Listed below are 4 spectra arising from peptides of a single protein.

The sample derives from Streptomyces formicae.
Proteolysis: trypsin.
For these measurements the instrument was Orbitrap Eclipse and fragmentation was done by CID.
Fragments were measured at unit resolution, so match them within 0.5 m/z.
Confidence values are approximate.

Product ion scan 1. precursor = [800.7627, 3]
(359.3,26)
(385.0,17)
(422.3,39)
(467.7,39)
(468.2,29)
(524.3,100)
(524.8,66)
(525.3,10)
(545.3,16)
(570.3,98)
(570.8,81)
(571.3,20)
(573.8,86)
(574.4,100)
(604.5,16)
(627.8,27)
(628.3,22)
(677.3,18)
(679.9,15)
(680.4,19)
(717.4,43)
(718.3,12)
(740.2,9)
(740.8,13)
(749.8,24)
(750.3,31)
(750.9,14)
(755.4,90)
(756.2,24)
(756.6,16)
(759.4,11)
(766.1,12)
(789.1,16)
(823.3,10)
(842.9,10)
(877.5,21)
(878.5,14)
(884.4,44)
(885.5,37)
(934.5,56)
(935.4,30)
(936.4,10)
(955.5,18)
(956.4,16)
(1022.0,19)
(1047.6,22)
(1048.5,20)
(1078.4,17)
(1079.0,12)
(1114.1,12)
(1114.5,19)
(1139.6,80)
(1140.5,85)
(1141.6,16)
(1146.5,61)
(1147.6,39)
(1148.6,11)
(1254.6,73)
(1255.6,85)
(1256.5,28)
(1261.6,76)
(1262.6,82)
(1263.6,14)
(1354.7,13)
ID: [+304.2071]-ADLLC[+57.0215]GLVDPSAEPDALLAR
Confidence: near certain
Other candidates: n/a
What each peak is: 359.3 (y3) | 570.3 (y11 2+) | 604.5 (b3) | 627.8 (y12 2+) | 677.3 (y13 2+) | 679.9 (b10 2+) | 717.4 (b4) | 718.3 (b4 isotope) | 749.8 (b12-H2O 2+) | 755.4 (y7) | 756.2 (y7 isotope) | 759.4 (b12 2+) | 823.3 (b13 2+) | 842.9 (y16 2+) | 877.5 (b5) | 878.5 (b5 isotope) | 884.4 (y8) | 934.5 (b6) | 935.4 (b6 isotope) | 955.5 (y9) | 1047.6 (b7) | 1139.6 (y11) | 1146.5 (b8) | 1147.6 (b8 isotope) | 1254.6 (y12) | 1261.6 (b9)

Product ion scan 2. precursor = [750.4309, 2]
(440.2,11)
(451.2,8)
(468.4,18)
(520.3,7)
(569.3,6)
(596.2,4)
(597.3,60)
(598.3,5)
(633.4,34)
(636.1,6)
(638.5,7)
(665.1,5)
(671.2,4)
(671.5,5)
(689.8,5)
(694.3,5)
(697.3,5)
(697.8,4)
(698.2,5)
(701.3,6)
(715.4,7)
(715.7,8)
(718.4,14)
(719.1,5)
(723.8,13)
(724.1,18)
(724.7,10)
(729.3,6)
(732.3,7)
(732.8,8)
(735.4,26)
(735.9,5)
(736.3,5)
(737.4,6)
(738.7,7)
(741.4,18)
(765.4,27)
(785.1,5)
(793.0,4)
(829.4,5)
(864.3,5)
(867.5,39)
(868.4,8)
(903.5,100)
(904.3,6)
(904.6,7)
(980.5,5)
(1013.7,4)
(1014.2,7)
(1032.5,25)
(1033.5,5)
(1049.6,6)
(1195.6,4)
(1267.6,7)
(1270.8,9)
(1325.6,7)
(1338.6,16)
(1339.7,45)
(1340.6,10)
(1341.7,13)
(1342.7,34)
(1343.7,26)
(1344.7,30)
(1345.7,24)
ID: [+304.2071]-YEPAPPPGVLR
Confidence: near certain
Other candidates: n/a
What each peak is: 440.2 (a1) | 468.4 (b1) | 569.3 (a2) | 597.3 (b2) | 598.3 (b2 isotope) | 638.5 (y6) | 694.3 (b3) | 718.4 (y7-NH3) | 735.4 (y7) | 737.4 (a4) | 741.4 (p-H2O 2+) | 765.4 (b4) | 903.5 (y9) | 1032.5 (y10) | 1033.5 (y10 isotope) | 1325.6 (b10)

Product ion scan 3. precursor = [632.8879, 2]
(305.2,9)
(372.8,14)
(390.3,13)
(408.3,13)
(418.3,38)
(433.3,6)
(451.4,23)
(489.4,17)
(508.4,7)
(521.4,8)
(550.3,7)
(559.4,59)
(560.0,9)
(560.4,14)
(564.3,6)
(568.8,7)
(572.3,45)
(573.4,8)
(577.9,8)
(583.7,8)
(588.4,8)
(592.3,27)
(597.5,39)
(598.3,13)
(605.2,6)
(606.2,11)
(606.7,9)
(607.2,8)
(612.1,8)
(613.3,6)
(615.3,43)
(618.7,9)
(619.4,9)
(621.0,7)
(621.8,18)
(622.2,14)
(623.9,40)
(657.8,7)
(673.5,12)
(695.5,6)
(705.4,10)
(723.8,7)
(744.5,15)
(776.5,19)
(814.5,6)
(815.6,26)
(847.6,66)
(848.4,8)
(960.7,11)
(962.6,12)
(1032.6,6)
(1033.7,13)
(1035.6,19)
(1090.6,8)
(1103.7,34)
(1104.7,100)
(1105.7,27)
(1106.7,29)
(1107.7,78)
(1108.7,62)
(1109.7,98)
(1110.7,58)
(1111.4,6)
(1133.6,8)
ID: [+304.2071]-LAALAAFAGR
Confidence: near certain
Other candidates: n/a
What each peak is: 390.3 (a1) | 418.3 (b1) | 433.3 (y4-NH3) | 489.4 (b2) | 521.4 (y5) | 560.4 (b3) | 592.3 (y6) | 623.9 (p-H2O 2+) | 673.5 (b4) | 705.4 (y7) | 744.5 (b5) | 776.5 (y8) | 815.6 (b6) | 847.6 (y9) | 962.6 (b7) | 1033.7 (b8) | 1090.6 (b9)

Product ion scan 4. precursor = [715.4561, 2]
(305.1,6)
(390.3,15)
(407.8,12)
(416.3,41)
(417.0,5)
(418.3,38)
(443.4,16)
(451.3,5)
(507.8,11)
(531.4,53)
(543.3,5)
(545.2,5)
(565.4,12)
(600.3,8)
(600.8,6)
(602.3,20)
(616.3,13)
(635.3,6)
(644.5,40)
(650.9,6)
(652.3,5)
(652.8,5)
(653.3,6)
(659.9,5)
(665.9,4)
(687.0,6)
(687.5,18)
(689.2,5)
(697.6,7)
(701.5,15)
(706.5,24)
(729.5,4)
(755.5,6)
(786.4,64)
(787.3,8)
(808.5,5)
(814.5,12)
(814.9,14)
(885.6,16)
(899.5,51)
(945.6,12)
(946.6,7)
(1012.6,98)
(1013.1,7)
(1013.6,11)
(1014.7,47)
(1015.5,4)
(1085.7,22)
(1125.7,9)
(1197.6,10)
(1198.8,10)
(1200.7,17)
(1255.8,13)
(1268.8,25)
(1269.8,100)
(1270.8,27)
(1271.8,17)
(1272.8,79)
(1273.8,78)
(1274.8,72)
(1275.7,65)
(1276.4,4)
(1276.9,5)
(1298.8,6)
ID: [+304.2071]-LLLGLAEALGR
Confidence: near certain
Other candidates: n/a
What each peak is: 390.3 (a1) | 416.3 (y4) | 418.3 (b1) | 531.4 (b2) | 545.2 (y5) | 616.3 (y6) | 644.5 (b3) | 701.5 (b4) | 706.5 (p-H2O 2+) | 729.5 (y7) | 786.4 (y8) | 787.3 (y8 isotope) | 814.5 (b5) | 885.6 (b6) | 899.5 (y9) | 1012.6 (y10) | 1014.7 (b7) | 1015.5 (b7 isotope) | 1085.7 (b8) | 1198.8 (b9) | 1255.8 (b10)

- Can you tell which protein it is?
  Uncharacterized protein (KY5_0196, A0A291Q141).

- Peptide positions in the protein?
  LAALAAFAGR (65-74), YEPAPPPGVLR (273-283), LLLGLAEALGR (552-562), ADLLCGLVDPSAEPDALLAR (1022-1041).

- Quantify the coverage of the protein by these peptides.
  5%, that is 52 of 1143 residues.